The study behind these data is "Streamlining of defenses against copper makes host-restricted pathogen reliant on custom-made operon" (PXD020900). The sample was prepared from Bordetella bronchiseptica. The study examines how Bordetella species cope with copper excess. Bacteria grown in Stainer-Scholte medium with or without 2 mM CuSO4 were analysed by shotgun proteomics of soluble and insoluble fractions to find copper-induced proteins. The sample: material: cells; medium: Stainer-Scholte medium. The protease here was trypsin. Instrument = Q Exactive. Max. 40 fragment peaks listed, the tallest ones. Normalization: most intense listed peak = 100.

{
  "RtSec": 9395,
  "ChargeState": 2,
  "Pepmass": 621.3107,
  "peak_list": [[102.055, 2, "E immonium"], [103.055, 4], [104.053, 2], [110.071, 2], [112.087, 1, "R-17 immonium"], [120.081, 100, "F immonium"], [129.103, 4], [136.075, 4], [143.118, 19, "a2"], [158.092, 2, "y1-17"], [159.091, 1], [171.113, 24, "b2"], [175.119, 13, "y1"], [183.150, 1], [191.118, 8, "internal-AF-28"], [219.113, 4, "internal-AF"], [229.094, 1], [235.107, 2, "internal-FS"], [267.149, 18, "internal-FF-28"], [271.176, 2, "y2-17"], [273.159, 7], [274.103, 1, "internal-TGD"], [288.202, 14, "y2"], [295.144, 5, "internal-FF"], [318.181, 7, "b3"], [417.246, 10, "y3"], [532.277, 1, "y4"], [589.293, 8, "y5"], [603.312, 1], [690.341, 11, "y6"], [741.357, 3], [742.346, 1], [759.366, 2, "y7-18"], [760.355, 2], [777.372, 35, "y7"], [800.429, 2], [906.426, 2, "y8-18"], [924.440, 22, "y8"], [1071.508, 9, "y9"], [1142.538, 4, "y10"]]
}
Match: VAFFSTGDELR, 0.99
Mods: none; Molecular formula: C56H84N14O18; Intensity explained: 90%; Cleavages seen: 10 of 10; Organism: Bordetella bronchiseptica; Measured neutral mass: 1240.607 Da